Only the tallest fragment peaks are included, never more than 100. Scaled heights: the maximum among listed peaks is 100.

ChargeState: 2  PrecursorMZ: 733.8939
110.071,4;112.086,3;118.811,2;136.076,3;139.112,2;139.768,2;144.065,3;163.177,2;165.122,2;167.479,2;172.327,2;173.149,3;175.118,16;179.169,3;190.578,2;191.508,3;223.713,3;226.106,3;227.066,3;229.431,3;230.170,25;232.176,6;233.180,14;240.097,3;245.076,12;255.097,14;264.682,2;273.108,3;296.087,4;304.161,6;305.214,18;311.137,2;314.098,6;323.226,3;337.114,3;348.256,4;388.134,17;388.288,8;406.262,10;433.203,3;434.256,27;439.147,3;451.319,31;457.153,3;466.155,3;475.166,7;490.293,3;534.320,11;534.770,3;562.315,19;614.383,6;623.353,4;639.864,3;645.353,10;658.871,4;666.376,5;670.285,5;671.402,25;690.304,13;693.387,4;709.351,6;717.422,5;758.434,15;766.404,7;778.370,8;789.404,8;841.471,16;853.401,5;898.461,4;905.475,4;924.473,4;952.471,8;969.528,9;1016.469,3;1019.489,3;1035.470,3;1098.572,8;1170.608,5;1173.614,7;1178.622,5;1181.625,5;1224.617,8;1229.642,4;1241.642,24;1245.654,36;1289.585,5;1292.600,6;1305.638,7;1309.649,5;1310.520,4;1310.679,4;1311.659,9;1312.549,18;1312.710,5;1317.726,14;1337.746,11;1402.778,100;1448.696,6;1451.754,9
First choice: (tmtpro)-EQM(ox)SGYK(tmtpro), probability 99%
Mods: a TMTpro tag on the N-terminus, oxidation on M3 and a TMTpro tag on K7 | Chemical formula: C51[13C]14H105N11[15N]4O20S | Calculated mass: 1465.7732 Da | Error: +0.0 ppm | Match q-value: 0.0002 | Neutral mass: 1465.773 Da | Order not fixed by the main ion series: none
Fragment ions: 451.319 y1 | 614.383 y2 | 671.402 y3 | 758.434 y4 | 905.475 y5 | 434.256 b1 | 562.315 b2 | 709.351 b3 | 853.401 b5 | 1016.469 b6 | 841.471 y5-CH4SO | 969.528 y6-CH4SO | 645.353 b3-CH4SO | 778.370 b4-H2O | 789.404 b5-CH4SO | 952.471 b6-CH4SO | 406.262 a1 | 534.320 a2 | 136.076 immonium Y | 305.214 intact tag

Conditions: Species of origin: Mus musculus. The digestion used trypsin. The instrument was Orbitrap Fusion Lumos.